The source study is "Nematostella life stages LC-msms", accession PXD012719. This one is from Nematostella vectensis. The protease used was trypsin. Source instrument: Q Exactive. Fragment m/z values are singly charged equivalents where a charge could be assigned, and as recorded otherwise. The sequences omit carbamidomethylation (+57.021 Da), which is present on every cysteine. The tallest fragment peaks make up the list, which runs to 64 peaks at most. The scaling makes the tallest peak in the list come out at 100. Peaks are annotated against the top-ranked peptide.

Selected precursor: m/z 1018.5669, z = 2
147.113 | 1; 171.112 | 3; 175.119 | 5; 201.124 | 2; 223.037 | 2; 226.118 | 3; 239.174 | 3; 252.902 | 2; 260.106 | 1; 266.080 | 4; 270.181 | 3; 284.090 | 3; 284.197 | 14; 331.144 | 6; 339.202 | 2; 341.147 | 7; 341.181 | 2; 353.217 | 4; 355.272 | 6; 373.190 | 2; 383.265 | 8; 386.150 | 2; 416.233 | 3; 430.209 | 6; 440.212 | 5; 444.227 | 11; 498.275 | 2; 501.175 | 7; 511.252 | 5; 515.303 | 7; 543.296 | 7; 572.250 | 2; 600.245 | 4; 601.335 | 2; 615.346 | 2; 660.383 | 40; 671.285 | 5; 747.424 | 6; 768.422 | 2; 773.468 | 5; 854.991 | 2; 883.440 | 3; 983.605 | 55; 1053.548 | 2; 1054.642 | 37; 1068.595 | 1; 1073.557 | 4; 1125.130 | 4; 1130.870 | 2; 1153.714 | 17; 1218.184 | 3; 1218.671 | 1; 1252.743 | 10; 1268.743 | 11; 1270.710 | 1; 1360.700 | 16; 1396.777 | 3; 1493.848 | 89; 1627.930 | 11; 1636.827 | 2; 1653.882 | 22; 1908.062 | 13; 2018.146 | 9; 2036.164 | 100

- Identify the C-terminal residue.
  R, arginine.

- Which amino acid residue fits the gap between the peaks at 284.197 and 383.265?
  Measured gap 99.068 versus residue mass 99.068: a match to valine (V).

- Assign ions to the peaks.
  {"175.119": "y1", "660.383": "y5", "773.468": "y6", "983.605": "y8", "1054.642": "y9", "1153.714": "y10", "1268.743": "y11", "1493.848": "y13", "747.424": "y13^2", "1653.882": "y14", "171.112": "b2", "284.197": "b3", "383.265": "b4", "543.296": "b5", "883.440": "b8", "1053.548": "b10", "355.272": "a4", "515.303": "a5", "226.118": "PQ internal", "260.106": "VC internal", "270.181": "GLV internal", "339.202": "LPQ internal", "341.147": "PQD internal", "373.190": "LVC internal", "386.150": "CPQ internal", "430.209": "GLVC internal", "440.212": "PQDV internal", "501.175": "CPQD internal", "511.252": "PQDVA internal"}

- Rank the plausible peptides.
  {"LGLVCPQDVAPLLPQFIR": "99%"}

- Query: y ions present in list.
  y1, y5, y6, y8, y9, y10, y11, y13 and y14.